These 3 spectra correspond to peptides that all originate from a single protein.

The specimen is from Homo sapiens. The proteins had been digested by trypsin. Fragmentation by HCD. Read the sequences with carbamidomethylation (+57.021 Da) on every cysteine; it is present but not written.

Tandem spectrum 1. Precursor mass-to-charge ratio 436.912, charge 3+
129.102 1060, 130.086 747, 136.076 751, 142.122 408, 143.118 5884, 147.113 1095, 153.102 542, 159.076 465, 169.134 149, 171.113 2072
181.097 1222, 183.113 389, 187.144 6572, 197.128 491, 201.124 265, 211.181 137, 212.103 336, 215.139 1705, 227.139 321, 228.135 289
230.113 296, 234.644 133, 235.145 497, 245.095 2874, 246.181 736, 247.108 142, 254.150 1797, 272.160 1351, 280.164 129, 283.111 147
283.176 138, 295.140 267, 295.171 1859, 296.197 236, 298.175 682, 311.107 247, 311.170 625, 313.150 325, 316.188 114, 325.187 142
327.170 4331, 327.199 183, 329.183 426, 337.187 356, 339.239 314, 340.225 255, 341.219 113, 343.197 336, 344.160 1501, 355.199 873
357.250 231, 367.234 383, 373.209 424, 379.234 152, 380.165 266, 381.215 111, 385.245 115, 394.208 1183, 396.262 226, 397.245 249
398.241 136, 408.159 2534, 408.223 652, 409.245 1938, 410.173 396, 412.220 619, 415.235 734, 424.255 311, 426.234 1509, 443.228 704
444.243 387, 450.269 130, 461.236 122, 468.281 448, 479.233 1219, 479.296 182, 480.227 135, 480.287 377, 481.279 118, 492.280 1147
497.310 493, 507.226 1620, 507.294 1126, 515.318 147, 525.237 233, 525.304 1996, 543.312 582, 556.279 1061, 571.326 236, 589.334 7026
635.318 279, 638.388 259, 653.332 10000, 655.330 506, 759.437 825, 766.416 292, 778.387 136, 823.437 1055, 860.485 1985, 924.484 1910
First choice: AVTLTGLPM(+15.99)YVK
Estimated confidence: very high
Annotated peaks: 653.33 y5 | 589.33 y5-CH4SO | 187.14 internal TL-CO | 143.12 a2 | 327.17 y5 2+ | 245.10 internal PM(+15.99) | 408.16 internal PM(+15.99)Y | 171.11 b2 | 525.30 b6-H2O | 860.49 y8-CH4SO | 409.25 y3 | 924.48 y8 | 295.17 y5-CH4SO 2+ | 254.15 b3-H2O | 215.14 internal TL | 507.23 internal PM(+15.99)YV | 272.16 b3 | 492.28 y4-CH4SO | 147.11 y1 | 556.28 y4 | 129.10 y1-H2O | 823.44 y7 | 759.44 y7-CH4SO | 136.08 imm. Y | 130.09 y1-NH3 | 246.18 y2 | 298.18 internal TLT-H2O | 412.22 y7 2+ | 543.31 b6 | 153.10 b2-H2O | 197.13 internal TL-H2O | 159.08 internal TG | 468.28 b5-H2O | 373.21 internal TLTG | 410.17 internal M(+15.99)YV | 183.11 internal VT-H2O | 367.23 b4-H2O | 766.42 y6 | 201.12 internal VT | 638.39 b7-H2O | 311.11 internal M(+15.99)Y | 357.25 a4 | 515.32 a6 | 283.11 internal M(+15.99)Y-CO | 385.25 b4 | 316.19 internal TLT

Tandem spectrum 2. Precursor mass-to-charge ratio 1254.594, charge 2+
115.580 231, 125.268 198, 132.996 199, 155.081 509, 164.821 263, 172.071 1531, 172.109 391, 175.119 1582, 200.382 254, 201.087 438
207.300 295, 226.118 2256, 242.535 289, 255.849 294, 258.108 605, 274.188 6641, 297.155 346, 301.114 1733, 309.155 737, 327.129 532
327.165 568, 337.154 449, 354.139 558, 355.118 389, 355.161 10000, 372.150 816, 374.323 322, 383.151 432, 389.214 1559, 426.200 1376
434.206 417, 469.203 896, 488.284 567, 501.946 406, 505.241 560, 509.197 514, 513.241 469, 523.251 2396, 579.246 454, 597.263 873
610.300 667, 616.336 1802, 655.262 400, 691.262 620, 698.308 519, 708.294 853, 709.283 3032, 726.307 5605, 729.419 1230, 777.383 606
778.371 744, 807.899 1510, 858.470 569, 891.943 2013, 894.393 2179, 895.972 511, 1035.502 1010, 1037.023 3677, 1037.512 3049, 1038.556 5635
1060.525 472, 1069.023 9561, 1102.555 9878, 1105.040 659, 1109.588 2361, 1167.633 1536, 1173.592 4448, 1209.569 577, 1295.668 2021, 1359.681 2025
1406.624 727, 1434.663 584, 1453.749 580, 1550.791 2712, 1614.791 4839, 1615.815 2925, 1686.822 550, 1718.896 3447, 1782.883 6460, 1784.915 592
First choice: NGEAPGAEPAPSAWAPM(+15.99)ELQVDVR
Estimated confidence: very high
Annotated peaks: 355.16 internal GEAP | 1102.56 y9 | 1069.02 y20 2+ | 274.19 y2 | 1782.88 y16 | 1038.56 y9-CH4SO | 726.31 b8 | 1614.79 y14 | 1173.59 y10 | 1037.02 y20-CH4SO 2+ | 709.28 b8-NH3 | 1550.79 y14-CH4SO | 523.25 internal PGAEPA | 1109.59 y10-CH4SO | 226.12 internal APG | 894.39 b10 | 1359.68 y11 | 1295.67 y11-CH4SO | 891.94 y16 2+ | 616.34 y5 | 301.11 b3 | 175.12 y1 | 389.21 y3 | 172.07 b2 | 807.90 y14 2+ | 729.42 y6 | 469.20 b5 | 597.26 b7 | 708.29 b8-H2O | 372.15 b4 | 1406.62 b15 | 610.30 internal PAPSAW | 258.11 internal GEA | 1453.75 y13-CH4SO | 858.47 y7 | 327.17 internal APSA | 488.28 y4 | 354.14 b4-H2O | 698.31 a8 | 509.20 b6-NH3 | 155.08 internal PG | 513.24 internal PSAWA | 579.25 b7-H2O | 201.09 internal EA | 297.16 internal APGA

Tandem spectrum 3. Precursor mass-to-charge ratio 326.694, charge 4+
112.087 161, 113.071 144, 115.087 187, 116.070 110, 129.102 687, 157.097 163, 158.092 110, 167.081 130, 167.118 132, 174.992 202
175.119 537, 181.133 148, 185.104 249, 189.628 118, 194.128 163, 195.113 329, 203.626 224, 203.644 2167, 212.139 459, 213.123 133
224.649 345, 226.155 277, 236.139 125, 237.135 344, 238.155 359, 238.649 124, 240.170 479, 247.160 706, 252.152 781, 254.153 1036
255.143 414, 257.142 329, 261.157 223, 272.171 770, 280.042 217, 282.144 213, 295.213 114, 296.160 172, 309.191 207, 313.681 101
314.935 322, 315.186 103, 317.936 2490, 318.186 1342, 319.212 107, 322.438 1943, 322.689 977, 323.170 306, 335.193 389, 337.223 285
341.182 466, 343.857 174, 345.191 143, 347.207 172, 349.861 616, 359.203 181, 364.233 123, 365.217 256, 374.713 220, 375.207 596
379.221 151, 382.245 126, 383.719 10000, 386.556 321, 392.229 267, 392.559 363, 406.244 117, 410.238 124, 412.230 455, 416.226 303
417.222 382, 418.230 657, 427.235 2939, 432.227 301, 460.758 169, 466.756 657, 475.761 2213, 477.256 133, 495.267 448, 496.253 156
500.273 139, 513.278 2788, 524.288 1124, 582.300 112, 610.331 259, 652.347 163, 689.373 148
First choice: KKPPSPRPGSPR
Estimated confidence: very high
Annotated peaks: 383.72 y7 2+ | 427.24 y8 2+ | 513.28 y5 | 475.76 y9 2+ | 322.44 p-NH3 4+ | 524.29 y10 2+ | 322.69 p-NH3 4+ isotope | 272.17 y2 | 129.10 b2 2+ | 418.23 y8-H2O 2+ | 466.76 y9-H2O 2+ | 349.86 y10 3+ | 375.21 y7-NH3 2+ | 175.12 y1 | 240.17 b2-NH3 | 495.27 y5-H2O | 255.14 y2-NH3 | 335.19 y6 2+ | 392.56 y11 3+ | 195.11 internal PP | 257.14 y5 2+ | 416.23 y4 | 337.22 b3-NH3 | 226.16 b4 2+ | 261.16 b5-NH3 2+ | 374.71 y7-H2O 2+ | 282.14 internal PPS | 309.19 b6-H2O 2+ | 359.20 y3 | 652.35 y6-NH3 | 112.09 imm. R-NH3 | 496.25 y5-NH3 | 167.12 internal PP-CO | 410.24 internal KPPS | 158.09 y1-NH3

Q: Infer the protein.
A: Killer cell lectin-like receptor subfamily G member 2 (KLRG2, A4D1S0).

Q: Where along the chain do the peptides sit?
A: KKPPSPRPGSPR (68-79), NGEAPGAEPAPSAWAPMELQVDVR (106-129), AVTLTGLPMYVK (248-259).

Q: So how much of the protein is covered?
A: The coverage comes to 48 of 409 residues, or 12%.